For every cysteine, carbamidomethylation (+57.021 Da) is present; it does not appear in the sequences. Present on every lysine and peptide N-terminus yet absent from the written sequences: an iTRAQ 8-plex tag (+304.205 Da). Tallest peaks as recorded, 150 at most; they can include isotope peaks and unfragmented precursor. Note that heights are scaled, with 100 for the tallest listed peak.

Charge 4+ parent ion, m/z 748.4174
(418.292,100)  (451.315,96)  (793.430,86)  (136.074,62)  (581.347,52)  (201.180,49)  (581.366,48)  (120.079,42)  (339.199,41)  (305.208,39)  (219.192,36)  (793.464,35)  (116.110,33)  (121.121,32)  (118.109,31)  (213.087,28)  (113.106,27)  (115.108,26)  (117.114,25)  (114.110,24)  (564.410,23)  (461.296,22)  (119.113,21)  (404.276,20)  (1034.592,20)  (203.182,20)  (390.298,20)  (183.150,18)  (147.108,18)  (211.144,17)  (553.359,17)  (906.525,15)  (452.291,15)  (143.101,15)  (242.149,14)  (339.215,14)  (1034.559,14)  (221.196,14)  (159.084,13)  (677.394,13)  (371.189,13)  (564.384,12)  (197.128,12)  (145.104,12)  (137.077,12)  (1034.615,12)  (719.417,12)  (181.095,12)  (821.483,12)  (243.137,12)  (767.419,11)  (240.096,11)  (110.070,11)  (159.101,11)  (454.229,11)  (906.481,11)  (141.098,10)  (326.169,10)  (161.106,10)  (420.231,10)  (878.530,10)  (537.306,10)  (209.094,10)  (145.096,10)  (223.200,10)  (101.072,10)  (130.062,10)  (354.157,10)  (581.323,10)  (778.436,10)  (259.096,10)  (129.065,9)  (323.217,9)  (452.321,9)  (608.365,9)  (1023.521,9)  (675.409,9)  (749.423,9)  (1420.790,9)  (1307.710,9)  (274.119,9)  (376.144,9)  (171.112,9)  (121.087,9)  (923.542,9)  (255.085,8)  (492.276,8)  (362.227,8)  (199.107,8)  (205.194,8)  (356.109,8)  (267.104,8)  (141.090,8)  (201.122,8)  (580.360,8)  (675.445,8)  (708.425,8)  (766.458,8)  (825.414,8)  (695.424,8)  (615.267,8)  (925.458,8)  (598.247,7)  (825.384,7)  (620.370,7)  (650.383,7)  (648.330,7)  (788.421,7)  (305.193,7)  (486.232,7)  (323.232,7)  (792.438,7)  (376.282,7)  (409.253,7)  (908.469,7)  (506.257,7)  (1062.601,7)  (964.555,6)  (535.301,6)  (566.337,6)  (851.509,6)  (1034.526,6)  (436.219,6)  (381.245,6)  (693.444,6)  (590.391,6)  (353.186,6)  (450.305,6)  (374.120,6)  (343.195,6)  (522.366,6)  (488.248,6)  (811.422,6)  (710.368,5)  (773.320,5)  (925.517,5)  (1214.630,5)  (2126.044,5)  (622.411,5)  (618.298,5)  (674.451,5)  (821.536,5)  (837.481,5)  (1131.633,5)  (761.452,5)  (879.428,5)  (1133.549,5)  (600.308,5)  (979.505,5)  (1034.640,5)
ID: IYPDLQPTPLQLEEDLEQLK (good)
Modified residues: only the fixed ones
Molecular formula: C122[13C]14H220N30[15N]2O42
Calculated mass: 2989.6473 Da
Precursor error: -2.3 ppm
Intensity explained: 40%
Observed mass: 2989.640 Da
Order not fixed by the main ion series: P3-D4, T8-Q11, E13-Q18
Matched peaks: 101.07: imm. Q; 113.11: reporter ion; 114.11: reporter ion; 115.11: reporter ion; 116.11: reporter ion; 117.11: reporter ion; 118.11: reporter ion; 119.11: reporter ion; 121.12: reporter ion; 136.07: imm. Y; 137.08: imm. Y+i; 356.11: internal EED-H2O; 374.12: internal EED; 390.30: a1; 418.29: b1; 451.32: y1; 452.29: internal PLQL; 452.32: y1+i; 454.23: internal PDLQ; 537.31: internal PTPLQ; 553.36: a2; 564.41: y2; 581.32: y7-NH3(2+); 581.37: b2; 674.45: y3-H2O; 675.45: y3-NH3; 793.43: b4; 878.53: a5; 906.53: b5; 1034.56: y15-NH3(2+); 1034.59: b6; 1131.63: b7; 1307.71: y8; 1420.79: y9

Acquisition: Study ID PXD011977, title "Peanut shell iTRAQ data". The sample material stems from Arachis hypogaea. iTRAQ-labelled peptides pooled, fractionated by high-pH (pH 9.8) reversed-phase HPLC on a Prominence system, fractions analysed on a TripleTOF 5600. Recorded for this sample: run type: fraction series; material: shell; extract: high-pH reversed-phase peptide fraction; itraq channels: mixed treatment conditions. Proteins were proteolysed with trypsin. Instrument | TripleTOF 5600.